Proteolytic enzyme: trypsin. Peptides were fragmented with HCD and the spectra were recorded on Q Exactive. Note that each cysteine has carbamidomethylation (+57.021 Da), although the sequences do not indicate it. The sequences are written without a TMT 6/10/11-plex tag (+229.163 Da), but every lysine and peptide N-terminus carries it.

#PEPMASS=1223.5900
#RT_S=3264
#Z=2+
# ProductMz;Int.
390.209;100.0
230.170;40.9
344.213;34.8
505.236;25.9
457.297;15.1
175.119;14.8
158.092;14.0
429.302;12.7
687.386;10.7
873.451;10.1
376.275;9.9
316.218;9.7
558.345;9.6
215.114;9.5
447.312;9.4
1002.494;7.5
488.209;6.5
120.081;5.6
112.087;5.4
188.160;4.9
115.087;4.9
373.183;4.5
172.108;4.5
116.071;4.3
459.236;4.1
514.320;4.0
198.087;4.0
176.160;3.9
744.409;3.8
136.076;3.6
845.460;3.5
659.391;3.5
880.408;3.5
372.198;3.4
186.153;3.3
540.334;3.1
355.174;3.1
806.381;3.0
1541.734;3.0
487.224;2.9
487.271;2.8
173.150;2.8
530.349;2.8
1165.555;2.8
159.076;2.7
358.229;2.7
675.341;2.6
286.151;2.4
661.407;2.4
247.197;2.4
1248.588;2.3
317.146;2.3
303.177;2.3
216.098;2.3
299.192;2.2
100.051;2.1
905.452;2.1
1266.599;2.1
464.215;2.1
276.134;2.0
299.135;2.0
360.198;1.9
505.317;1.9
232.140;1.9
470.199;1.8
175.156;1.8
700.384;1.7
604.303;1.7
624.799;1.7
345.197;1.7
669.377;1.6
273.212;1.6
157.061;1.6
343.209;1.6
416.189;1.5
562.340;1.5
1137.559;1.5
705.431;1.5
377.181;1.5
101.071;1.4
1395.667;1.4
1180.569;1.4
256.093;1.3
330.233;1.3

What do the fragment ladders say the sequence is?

The precursor is at m/z 1223.5900, its charge is 2+, and its neutral mass is 2445.165 Da.

The y-ion series, read from the C-terminus, with a start of 19.018 (water plus a proton):
y1 175.119: +156.101 = R
y2 232.140: +57.021 = G
y3 303.177: +71.037 = A
y4 390.209: +87.032 = S
y5 505.236: +115.027 = maybe D
y6 604.303: +99.067 = V
y7 675.341: +71.038 = A
y8 806.381: +131.040 = M
y9 905.452: +99.071 = V
y11 1180.569: +275.117 = possibly F + Q (order not shown)
Last y ion to whole peptide (MH+): 1265.60 = an unread stretch

With a proton (1.007) as the starting point, the b ladder from the N-terminus reads:
b1 344.213: +343.206 = N with the terminal +229.16
b2 457.297: +113.084 = L/I
b3 558.345: +101.048 = T
b4 687.386: +129.041 = E
b5 744.409: +57.023 = G
b6 873.451: +129.042 = E
b7 1002.494: +129.043 = E
b8 1165.555: +163.061 = Y
b9 1266.599: +101.044 = T
b11 1541.734: +275.135 = possibly F + Q (order not shown)

These steps get as far as NLTEGEEYT{275.135}VMAV{115.027}SAGR, leaving the gaps open. Mass does not tell L from I, so L stands for either.

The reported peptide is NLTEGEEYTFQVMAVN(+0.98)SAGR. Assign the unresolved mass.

275.135 = FQ (calculated 275.127)
115.027 = N(+0.98) (calculated 115.027)
Calculated mass 2445.168 Da; observed 2445.165 Da.

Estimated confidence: 99%
Peaks accounted for: 101.071 (imm. Q); 112.087 (imm. R-NH3); 120.081 (imm. F); 136.076 (imm. Y); 158.092 (y1-NH3); 159.076 (SA internal); 175.119 (y1); 198.087 (SAG-H2O internal); 215.114 (y2-NH3); 216.098 (SAG internal); 230.170 (whole tag); 232.140 (y2); 276.134 (FQ internal); 286.151 (y3-NH3); 303.177 (y3); 316.218 (a1); 344.213 (b1); 372.198 (y4-H2O); 373.183 (y4-NH3); 377.181 (TFQ internal); 390.209 (y4); 429.302 (a2); 457.297 (b2); 487.224 (y5-H2O); 488.209 (y5-NH3); 505.236 (y5); 530.349 (a3); 540.334 (b3-H2O); 558.345 (b3); 604.303 (y6); 659.391 (a4); 669.377 (b4-H2O); 675.341 (y7); 687.386 (b4); 744.409 (b5); 806.381 (y8); 845.460 (a6); 873.451 (b6); 880.408 (y16(2+)); 905.452 (y9); 1002.494 (b7); 1137.559 (a8); 1165.555 (b8); 1180.569 (y11); 1248.588 (b9-H2O); 1266.599 (b9); 1395.667 (b10-H2O); 1541.734 (b11)